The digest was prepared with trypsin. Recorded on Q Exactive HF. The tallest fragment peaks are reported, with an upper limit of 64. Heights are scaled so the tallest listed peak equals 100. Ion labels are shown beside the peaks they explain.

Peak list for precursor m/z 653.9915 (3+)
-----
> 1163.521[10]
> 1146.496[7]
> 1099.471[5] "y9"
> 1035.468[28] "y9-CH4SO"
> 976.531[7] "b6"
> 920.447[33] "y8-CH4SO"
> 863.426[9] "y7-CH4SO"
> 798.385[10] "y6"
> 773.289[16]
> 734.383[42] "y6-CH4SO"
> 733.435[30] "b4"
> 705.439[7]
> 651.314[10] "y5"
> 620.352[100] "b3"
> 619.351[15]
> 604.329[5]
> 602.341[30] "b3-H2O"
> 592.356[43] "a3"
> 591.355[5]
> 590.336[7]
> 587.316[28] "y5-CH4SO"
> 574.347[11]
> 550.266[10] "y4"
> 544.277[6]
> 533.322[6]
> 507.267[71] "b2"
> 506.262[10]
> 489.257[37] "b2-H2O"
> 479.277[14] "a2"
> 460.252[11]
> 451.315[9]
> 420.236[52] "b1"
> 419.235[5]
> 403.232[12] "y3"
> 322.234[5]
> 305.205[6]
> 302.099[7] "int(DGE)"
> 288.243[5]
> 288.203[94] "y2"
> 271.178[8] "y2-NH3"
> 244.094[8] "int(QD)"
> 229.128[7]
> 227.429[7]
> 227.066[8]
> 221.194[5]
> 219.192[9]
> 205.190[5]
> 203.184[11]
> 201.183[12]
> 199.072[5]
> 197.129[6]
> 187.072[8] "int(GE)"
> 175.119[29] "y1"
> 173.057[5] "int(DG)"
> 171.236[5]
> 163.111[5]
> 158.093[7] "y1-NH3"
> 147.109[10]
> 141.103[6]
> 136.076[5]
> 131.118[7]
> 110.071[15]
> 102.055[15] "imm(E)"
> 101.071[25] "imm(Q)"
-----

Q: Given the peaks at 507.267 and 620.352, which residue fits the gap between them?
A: The distance between the peaks is 113.085, which fits the residue mass of leucine or isoleucine (L/I), 113.084.

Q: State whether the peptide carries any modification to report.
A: Yes. Present: an iTRAQ 8-plex tag on the N-terminus and oxidation on M11.

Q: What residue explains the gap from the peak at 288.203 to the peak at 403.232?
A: Gap: 115.029 | Match: aspartate (D) | Residue mass: 115.027

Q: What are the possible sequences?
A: [iTRAQ8plex]-DSLLQDGEFTM[Oxidation]DLR
Chance of being right: 99%
Runners-up: nothing close

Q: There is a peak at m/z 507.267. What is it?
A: The peak at m/z 507.267 is the ion b2, which here means the first 2 residues (DS), charge 1+.

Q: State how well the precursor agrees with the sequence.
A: Calculation gives m/z 653.9927, hence an error of -1.8 ppm.

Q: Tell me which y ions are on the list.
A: y1, y2, y3, y4, y5, y6 and y9.